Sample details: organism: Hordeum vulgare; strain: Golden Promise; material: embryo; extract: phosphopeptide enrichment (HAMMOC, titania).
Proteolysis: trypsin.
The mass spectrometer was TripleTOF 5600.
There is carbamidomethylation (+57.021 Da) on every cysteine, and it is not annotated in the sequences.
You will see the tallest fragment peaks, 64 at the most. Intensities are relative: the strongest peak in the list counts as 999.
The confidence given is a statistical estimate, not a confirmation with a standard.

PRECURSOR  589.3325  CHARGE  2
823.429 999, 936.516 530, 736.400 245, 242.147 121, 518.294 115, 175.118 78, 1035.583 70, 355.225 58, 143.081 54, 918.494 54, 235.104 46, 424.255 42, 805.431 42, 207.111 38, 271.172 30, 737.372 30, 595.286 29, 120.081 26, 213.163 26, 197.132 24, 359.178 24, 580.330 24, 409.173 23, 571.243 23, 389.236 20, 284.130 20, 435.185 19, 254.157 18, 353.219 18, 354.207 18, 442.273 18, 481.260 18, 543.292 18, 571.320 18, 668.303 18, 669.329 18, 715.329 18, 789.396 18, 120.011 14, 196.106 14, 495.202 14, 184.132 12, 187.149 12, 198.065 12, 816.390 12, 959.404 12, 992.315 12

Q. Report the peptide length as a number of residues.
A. A total of 11 residues.

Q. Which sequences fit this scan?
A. AAVLSFAETLR (99%)

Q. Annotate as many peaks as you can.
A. 175.118 is y(1); 518.294 is y(4); 736.400 is y(6); 823.429 is y(7); 936.516 is y(8); 1035.583 is y(9); 143.081 is b(2); 242.147 is b(3); 442.273 is b(5); 271.172 is y(2)-NH3; 805.431 is y(7)-H2O; 918.494 is y(8)-H2O; 424.255 is b(5)-H2O; 571.320 is b(6)-H2O; 580.330 is p-H2O²⁺; 435.185 is internal SFAE; 120.081 is Imm-F